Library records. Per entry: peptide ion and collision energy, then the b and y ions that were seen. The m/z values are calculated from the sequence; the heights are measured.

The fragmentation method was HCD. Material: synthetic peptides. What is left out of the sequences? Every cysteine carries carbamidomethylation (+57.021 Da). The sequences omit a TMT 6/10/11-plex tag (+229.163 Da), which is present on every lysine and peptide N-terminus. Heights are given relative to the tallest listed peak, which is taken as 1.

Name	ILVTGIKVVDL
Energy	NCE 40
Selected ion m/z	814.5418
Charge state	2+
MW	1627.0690
343.254  1.00 = b1
456.338  0.88 = b2
555.407  0.35 = b3
592.413  0.42 = b7++
641.947  0.21 = b8++
656.454  0.17 = b4
691.481  0.08 = b9++
713.476  0.28 = b5
748.994  0.18 = b10++
802.524  0.17 = y5
826.560  0.18 = b6
915.608  0.04 = y6
972.629  0.09 = y7
1073.677  0.15 = y8
1172.745  0.09 = y9
1285.829  0.10 = y10
$$$$

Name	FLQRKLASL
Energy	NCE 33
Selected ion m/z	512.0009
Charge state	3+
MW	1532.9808
132.102  0.38 = y1
219.134  1.00 = y2
290.171  0.14 = y3
377.239  0.43 = b1
387.745  0.38 = b4++
458.811  0.11 = y6++
490.323  0.59 = b2
522.840  0.22 = y7++
579.382  0.65 = y8++
618.381  0.22 = b3
760.513  0.24 = y5
$$$$

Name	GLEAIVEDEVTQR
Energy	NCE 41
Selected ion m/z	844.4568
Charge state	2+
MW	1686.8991
175.119  0.76 = y1
287.192  0.47 = b1
303.178  0.11 = y2
400.276  0.31 = b2
404.225  0.10 = y3
503.294  0.28 = y4
529.318  0.75 = b3
600.355  1.00 = b4
632.336  0.64 = y5
713.440  0.75 = b5
747.363  0.16 = y6
812.508  0.24 = b6
876.406  0.07 = y7
941.551  0.12 = b7
975.474  0.11 = y8
1056.578  0.32 = b8
1088.558  0.07 = y9
1159.595  0.14 = y10
1185.620  0.12 = b9
1288.638  0.06 = y11
1401.722  0.03 = y12
1513.795  0.06 = b12
$$$$

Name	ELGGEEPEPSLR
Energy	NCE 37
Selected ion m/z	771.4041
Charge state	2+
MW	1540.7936
175.119  0.36 = y1
288.203  0.05 = y2
359.213  0.49 = b1
375.235  0.01 = y3
472.297  1.00 = b2
529.318  0.11 = b3
586.340  0.11 = b4
601.330  0.02 = y5
698.383  0.52 = y6
715.382  0.36 = b5
827.426  0.15 = y7
844.425  0.57 = b6
941.478  0.07 = b7
956.468  0.02 = y8
1013.490  0.06 = y9
1070.511  0.57 = y10
1167.573  0.01 = b9
1183.595  0.27 = y11
1254.605  0.04 = b10
1367.689  0.06 = b11
$$$$

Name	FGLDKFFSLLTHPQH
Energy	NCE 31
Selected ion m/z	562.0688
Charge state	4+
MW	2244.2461
156.077  0.60 = y1
259.627  0.17 = y4++
310.151  0.13 = y5++
366.693  0.13 = y6++
381.188  0.87 = y3
434.260  0.07 = b2
510.318  0.90 = b5++
518.247  0.17 = y4
547.344  0.10 = b3
583.852  1.00 = b6++
619.295  0.57 = y5
622.362  0.10 = b12+++
657.387  0.30 = b7++
662.371  0.10 = b4
697.399  0.37 = b14+++
700.903  0.77 = b8++
732.379  0.37 = y6
757.445  0.77 = b9++
813.987  0.27 = b10++
845.463  0.13 = y7
864.510  0.20 = b11++
932.495  0.23 = y8
$$$$

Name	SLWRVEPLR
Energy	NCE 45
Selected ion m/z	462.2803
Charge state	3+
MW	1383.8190
175.119  1.00 = y1
193.132  0.03 = y3++
288.203  0.07 = y2
317.202  0.60 = b1
385.256  0.52 = y3
386.737  0.38 = b4++
430.286  0.50 = b2
436.271  0.06 = b5++
478.277  0.03 = y7++
500.793  0.16 = b6++
514.298  0.10 = y4
534.819  0.02 = y8++
549.319  0.03 = b7++
613.367  0.17 = y5
616.366  0.13 = b3
$$$$

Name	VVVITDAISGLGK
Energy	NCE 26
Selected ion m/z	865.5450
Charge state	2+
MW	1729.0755
329.239  0.77 = b1
376.276  0.29 = y1
428.307  0.69 = b2
433.297  0.50 = y2
527.375  0.79 = b3
546.381  0.11 = y3
603.403  0.37 = y4
640.460  0.65 = b4
690.435  0.65 = y5
741.507  0.24 = b5
803.519  0.23 = y6
856.534  1.00 = b6
874.556  0.50 = y7
927.571  0.24 = b7
989.583  0.19 = y8
1040.655  0.28 = b8
1090.631  0.41 = y9
1127.687  0.12 = b9
1184.709  0.04 = b10
1203.715  0.31 = y10
1297.793  0.12 = b11
1302.783  0.23 = y11
1354.814  0.05 = b12
1401.851  0.28 = y12
$$$$

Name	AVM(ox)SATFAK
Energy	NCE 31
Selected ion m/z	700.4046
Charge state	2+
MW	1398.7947
301.207  1.00 = b1
376.276  0.57 = y1
400.276  0.91 = b2
447.313  0.57 = y2
547.311  0.22 = b3
594.381  0.52 = y3
634.343  0.18 = b4
695.429  0.75 = y4
705.380  0.25 = b5
766.466  0.61 = y5
806.428  0.23 = b6
853.498  0.96 = y6
953.496  0.16 = b7
1000.534  0.34 = y7
1024.533  0.32 = b8
1099.602  0.25 = y8
$$$$

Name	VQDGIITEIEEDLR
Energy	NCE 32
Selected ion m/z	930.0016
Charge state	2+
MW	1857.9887
175.119  0.11 = y1
288.203  1.00 = y2
329.239  0.27 = b1
403.230  0.06 = y3
457.297  0.10 = b2
532.273  0.08 = y4
572.324  0.55 = b3
629.346  0.04 = b4
661.315  0.02 = y5
742.430  0.13 = b5
774.399  0.07 = y6
855.514  0.09 = b6
903.442  0.02 = y7
956.561  0.03 = b7
1004.490  0.05 = y8
1085.604  0.06 = b8
1117.573  0.04 = y9
1198.688  0.03 = b9
1287.679  0.17 = y11
1327.731  0.03 = b10
1402.706  0.02 = y12
1530.765  0.04 = y13
1571.800  0.07 = b12
$$$$

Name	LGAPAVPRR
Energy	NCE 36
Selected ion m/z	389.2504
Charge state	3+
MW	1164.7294
175.119  0.49 = y1
214.640  0.14 = y3++
264.174  0.04 = y4++
331.220  0.01 = y2
343.254  0.09 = b1
348.219  0.19 = y6++
383.738  0.03 = y7++
400.276  0.29 = b2
412.248  0.16 = y8++
428.273  0.31 = y3
471.313  1.00 = b3
496.316  0.02 = b8++
527.341  0.04 = y4
568.366  0.09 = b4
598.378  0.05 = y5
639.403  0.41 = b5
695.431  0.11 = y6
738.471  0.03 = b6
766.468  0.01 = y7
823.490  0.06 = y8
$$$$

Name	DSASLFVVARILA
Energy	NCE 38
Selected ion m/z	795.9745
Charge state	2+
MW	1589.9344
203.139  0.05 = y2
345.197  0.64 = b1
432.229  0.31 = b2
472.324  0.12 = y4
503.266  0.26 = b3
543.361  0.11 = y5
590.298  0.39 = b4
638.367  0.74 = b10++
642.430  0.10 = y6
694.909  0.21 = b11++
703.382  0.80 = b5
741.498  0.11 = y7
751.451  0.18 = b12++
850.451  1.00 = b6
888.567  0.19 = y8
949.519  0.63 = b7
1001.651  0.08 = y9
1048.588  0.16 = b8
1088.683  0.23 = y10
1119.625  0.09 = b9
1159.720  0.18 = y11
1246.752  0.60 = y12
$$$$